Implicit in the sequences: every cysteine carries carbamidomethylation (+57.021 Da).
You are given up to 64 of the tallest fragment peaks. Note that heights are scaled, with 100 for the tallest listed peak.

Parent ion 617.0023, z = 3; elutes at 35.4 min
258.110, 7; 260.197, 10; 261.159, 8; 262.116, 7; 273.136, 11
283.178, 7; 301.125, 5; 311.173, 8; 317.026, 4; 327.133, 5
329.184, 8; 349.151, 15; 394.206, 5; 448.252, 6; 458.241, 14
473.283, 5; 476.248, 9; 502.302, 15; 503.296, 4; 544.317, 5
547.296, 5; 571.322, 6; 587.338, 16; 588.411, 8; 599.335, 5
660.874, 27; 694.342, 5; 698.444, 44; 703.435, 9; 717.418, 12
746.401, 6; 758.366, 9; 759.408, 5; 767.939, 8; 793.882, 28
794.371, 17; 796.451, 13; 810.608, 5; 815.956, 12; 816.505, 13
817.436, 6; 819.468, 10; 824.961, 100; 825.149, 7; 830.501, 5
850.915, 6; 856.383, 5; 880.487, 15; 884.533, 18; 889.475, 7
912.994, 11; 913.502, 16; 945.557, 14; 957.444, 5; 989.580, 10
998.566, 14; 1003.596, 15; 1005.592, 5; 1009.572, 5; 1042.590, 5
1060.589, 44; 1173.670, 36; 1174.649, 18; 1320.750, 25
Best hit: AEGGTLFIDEIDKLSLK (0.99)
Modified residues: none
Molecular formula: C83H137N19O28
Theoretical neutral mass: 1847.9880 Da
Bond coverage: 12 of 16
Protein match: Sigma-54 dependent transcriptional regulator (MXAN_5680, Q1D0K5)
Position in protein: 395-411
Protein's organism: Myxococcus xanthus
Observed mass: 1847.985 Da
Identified fragments:
258.110, 7 "b3"; 260.197, 10 "y2"; 261.159, 8 "LF internal"; 262.116, 7 "unknown"; 273.136, 11 "unknown"
283.178, 7 "unknown"; 301.125, 5 "unknown"; 311.173, 8 "unknown"; 317.026, 4 "unknown"; 327.133, 5 "unknown"
329.184, 8 "GGTL internal"; 349.151, 15 "unknown"; 394.206, 5 "unknown"; 448.252, 6 "unknown"; 458.241, 14 "unknown"
473.283, 5 "y8^2"; 476.248, 9 "unknown"; 502.302, 15 "unknown"; 503.296, 4 "unknown"; 544.317, 5 "unknown"
547.296, 5 "unknown"; 571.322, 6 "unknown"; 587.338, 16 "y10^2"; 588.411, 8 "y5"; 599.335, 5 "unknown"
660.874, 27 "y11^2"; 694.342, 5 "unknown"; 698.444, 44 "unknown"; 703.435, 9 "y6"; 717.418, 12 "y12^2"
746.401, 6 "unknown"; 758.366, 9 "unknown"; 759.408, 5 "unknown"; 767.939, 8 "y13^2"; 793.882, 28 "unknown"
794.371, 17 "unknown"; 796.451, 13 "y14^2"; 810.608, 5 "unknown"; 815.956, 12 "y15-H2O^2"; 816.505, 13 "unknown"
817.436, 6 "unknown"; 819.468, 10 "unknown"; 824.961, 100 "y15^2"; 825.149, 7 "unknown"; 830.501, 5 "unknown"
850.915, 6 "unknown"; 856.383, 5 "unknown"; 880.487, 15 "y16-H2O^2"; 884.533, 18 "unknown"; 889.475, 7 "y16^2"
912.994, 11 "unknown"; 913.502, 16 "unknown"; 945.557, 14 "y8"; 957.444, 5 "unknown"; 989.580, 10 "unknown"
998.566, 14 "unknown"; 1003.596, 15 "unknown"; 1005.592, 5 "unknown"; 1009.572, 5 "unknown"; 1042.590, 5 "y9-H2O"
1060.589, 44 "y9"; 1173.670, 36 "y10"; 1174.649, 18 "unknown"; 1320.750, 25 "y11"

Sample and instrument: The sample under study is from Myxococcus xanthus DK 1622. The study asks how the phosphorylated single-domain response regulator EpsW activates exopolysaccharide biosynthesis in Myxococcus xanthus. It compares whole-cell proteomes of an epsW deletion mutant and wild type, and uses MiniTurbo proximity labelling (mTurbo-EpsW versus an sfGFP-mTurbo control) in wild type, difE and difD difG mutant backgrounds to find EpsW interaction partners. Protease: trypsin. Fragmentation was carried out by HCD, with Orbitrap Exploris 480 as the instrument.